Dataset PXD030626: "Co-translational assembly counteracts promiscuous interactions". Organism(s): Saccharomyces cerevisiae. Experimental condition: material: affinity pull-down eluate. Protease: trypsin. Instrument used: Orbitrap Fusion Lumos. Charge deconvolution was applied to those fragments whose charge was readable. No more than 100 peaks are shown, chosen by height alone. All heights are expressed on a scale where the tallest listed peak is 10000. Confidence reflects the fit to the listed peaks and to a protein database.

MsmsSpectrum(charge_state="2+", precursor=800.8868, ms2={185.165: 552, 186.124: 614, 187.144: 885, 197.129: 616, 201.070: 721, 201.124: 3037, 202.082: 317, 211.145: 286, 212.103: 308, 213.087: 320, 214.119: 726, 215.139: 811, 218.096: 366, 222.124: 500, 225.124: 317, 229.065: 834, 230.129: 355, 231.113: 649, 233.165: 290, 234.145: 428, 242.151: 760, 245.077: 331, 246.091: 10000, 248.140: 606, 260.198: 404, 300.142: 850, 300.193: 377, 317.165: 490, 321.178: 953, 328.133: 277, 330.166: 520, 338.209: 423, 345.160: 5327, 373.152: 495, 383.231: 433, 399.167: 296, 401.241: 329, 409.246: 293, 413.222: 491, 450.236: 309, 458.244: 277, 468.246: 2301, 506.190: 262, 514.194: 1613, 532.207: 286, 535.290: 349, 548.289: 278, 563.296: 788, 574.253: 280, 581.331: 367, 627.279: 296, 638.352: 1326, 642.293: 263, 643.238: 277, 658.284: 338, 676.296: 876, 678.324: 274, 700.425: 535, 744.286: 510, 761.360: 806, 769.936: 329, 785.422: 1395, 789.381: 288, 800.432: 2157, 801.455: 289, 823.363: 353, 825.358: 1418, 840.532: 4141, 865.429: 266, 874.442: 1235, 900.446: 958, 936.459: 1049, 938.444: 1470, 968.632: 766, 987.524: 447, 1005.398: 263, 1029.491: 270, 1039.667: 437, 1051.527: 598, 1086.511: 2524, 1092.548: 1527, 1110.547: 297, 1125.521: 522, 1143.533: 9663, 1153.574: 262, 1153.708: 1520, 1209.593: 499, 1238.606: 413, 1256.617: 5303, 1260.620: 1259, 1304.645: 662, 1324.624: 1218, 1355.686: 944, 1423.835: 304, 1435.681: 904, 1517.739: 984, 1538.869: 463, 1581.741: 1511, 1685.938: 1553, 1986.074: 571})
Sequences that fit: {"MNVIGGEDFGIFSSK": "very high"}
Chemical formula: C71H109N17O23S
Calculated monoisotopic mass: 1599.7603 Da
Error: -0.8 ppm
Backbone bonds with an ion: 12 of 14
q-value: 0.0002
Organism: Saccharomyces cerevisiae
Measured neutral mass: 1599.759 Da
Order not shown by the fragments: M1-N2, S14-K15
Ion assignments: NV-CO internal at 186.12, NV internal at 214.12, a2 at 218.10, b2-NH3 at 229.07, y2 at 234.15, ED internal at 245.08, b2 at 246.09, a3 at 317.17, y3 at 321.18, b3-NH3 at 328.13, b3 at 345.16, y4-H2O at 450.24, b4 at 458.24, y4 at 468.25, y5 at 581.33, y6 at 638.35, y7 at 785.42, y8 at 900.45, y9 at 1029.49, y10 at 1086.51, y11-H2O at 1125.52, y11 at 1143.53, y12-H2O at 1238.61, y12 at 1256.62, y13 at 1355.69